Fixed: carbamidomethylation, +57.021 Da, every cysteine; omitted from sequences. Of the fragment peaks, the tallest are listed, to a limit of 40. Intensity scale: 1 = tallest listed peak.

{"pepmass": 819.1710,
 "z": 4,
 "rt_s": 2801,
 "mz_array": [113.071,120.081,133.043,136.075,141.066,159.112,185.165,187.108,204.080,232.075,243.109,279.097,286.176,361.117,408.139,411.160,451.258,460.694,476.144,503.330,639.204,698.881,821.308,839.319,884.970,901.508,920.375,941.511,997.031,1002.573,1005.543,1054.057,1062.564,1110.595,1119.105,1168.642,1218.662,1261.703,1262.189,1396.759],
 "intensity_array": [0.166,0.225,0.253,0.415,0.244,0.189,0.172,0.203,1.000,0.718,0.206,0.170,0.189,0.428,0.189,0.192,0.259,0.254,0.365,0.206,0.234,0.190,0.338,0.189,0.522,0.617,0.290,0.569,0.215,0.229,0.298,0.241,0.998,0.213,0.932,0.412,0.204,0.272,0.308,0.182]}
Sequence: CAEDYLSVVLNQLCVLHEKTPVSDRVTK
Posterior probability: 0.99
Chemical formula: C141H233N39O46S2; Calculated monoisotopic mass: 3272.6533 Da; Precursor error: +0.5 ppm; Bond coverage: 14 of 27; Protein match: Albumin (ALB, P02768); Residues: 472-499; Order not fixed by the main ion series: C1-A2, L6-S7, C14-L16, H17-T20, P21-D24, R25-K28
Matched peaks:
ion	m/z
a2	204.080
y18^2	1062.564
y19^2	1119.105
b2	232.075
y8	901.508
y16^2	941.511
y15^2	884.970
b3	361.117
imm Y	136.075
y20^2	1168.642
b4	476.144
b7-18	821.308
y17^2	1005.543
b8-18	920.375
y8^2	451.258
a1	133.043
y18-17^2	1054.057
b5	639.204
y17-17^2	997.031
y19-17^2	1110.595
NQ internal	243.109
y4	503.330
SV internal	187.108
y12^2	698.881
SV-28 internal	159.112
SVV internal	286.176
b7	839.319
EDY internal	408.139
y12	1396.759
DY internal	279.097

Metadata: The biological source of the sample is Homo sapiens. Experimental condition: material: urine; clinical group: healthy; extract: protein fraction (ultrafiltration retentate, digested); fraction: fraction 7-9; method: LC-MS/MS, Q Exactive. The method of fragmentation was HCD.